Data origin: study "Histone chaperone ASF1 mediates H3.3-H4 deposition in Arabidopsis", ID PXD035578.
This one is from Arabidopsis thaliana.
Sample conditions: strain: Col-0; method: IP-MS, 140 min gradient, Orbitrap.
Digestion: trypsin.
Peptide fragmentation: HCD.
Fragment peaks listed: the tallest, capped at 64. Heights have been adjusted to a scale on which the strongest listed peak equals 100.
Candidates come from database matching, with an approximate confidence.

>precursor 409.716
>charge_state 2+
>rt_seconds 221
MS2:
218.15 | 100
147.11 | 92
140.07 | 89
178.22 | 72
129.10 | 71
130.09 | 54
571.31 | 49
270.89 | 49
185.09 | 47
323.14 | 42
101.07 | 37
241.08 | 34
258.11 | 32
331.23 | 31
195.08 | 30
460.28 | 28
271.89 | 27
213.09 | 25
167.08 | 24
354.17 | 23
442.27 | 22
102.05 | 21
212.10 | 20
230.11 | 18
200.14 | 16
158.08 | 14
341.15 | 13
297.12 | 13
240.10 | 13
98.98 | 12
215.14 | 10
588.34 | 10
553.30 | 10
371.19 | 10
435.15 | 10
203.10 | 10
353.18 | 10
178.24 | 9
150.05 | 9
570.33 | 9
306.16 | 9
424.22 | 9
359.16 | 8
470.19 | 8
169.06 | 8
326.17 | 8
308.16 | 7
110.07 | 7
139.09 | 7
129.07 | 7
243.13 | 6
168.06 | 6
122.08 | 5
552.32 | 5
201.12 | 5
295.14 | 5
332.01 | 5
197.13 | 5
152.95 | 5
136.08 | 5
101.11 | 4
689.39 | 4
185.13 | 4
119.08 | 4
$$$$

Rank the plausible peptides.
ETQELAK - almost certain, 99%

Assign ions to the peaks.
218.15 -> y2 | 147.11 -> y1 | 129.10 -> y1-H2O | 130.09 -> y1-NH3 | 571.31 -> y5-NH3 | 101.07 -> immonium Q | 331.23 -> y3 | 460.28 -> y4 | 213.09 -> b2-H2O | 442.27 -> y4-H2O | 102.05 -> a1 | 200.14 -> y2-H2O | 341.15 -> b3-H2O | 588.34 -> y5 | 371.19 -> internal QEL | 203.10 -> a2 | 353.18 -> internal QEL-H2O | 570.33 -> y5-H2O | 359.16 -> b3 | 470.19 -> b4-H2O | 201.12 -> y2-NH3 | 101.11 -> immonium K | 689.39 -> y6

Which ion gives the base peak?
The ion y2 accounts for m/z 218.15: the last 2 residues (AK), charge 1+.

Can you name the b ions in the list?
b3.

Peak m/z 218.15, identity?
Ion y2 is the peak at m/z 218.15: the last 2 residues (AK), charge 1+.

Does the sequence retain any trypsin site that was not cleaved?
The peptide contains none.